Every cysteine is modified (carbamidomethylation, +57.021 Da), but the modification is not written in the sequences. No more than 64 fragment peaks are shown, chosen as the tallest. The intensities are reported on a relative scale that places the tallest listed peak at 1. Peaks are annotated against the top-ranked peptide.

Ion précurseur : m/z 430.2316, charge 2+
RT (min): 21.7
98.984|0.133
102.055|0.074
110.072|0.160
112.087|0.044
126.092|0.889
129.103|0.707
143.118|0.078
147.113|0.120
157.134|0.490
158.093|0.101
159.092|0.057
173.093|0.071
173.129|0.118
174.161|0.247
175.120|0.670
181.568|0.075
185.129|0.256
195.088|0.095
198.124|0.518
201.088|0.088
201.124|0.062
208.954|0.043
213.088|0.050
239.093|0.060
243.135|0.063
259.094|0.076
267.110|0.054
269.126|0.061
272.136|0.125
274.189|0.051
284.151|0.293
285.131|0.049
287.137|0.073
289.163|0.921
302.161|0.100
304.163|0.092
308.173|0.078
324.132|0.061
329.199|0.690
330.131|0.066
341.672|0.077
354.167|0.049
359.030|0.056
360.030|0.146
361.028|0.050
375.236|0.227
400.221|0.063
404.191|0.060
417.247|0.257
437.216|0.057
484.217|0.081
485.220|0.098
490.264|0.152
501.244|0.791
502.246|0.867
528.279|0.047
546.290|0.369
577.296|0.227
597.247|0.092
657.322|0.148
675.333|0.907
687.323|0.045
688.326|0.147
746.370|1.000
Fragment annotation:
y1 175.12
y2 304.16
y3 417.25
y4 546.29
y5 675.33
y6 746.37
b2 185.13
y1-NH3 158.09
y2-NH3 287.14
y3-NH3 400.22
y4-H2O 528.28
y5-H2O 657.32
a2 157.13
int(AEE) 330.13
imm E 102.06
imm R-NH3 112.09
Ranking: {"LAEELER": "99%"}
Modified residues: none
Calculated mass: 858.4447 Da
Error: +4.6 ppm
Backbone bonds with an ion: 6 of 6
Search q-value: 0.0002
Species: Saccharomyces cerevisiae
Observed mass: 858.449 Da
Stretches of unproven order: none
Likely co-fragmented peptide: LGHECLSDTVR/3 at m/z 429.55, with y2 274.19, b3 308.17, y3 375.24, b4 437.22, y4 490.26, y5 577.30, b5 597.25

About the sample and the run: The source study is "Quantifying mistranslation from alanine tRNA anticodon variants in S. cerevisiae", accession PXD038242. The origin of the sample is Saccharomyces cerevisiae. Sample details: material: cells; medium: medium lacking leucine and uracil. Cleaved with trypsin. Data were collected with HCD fragmentation on Orbitrap Eclipse.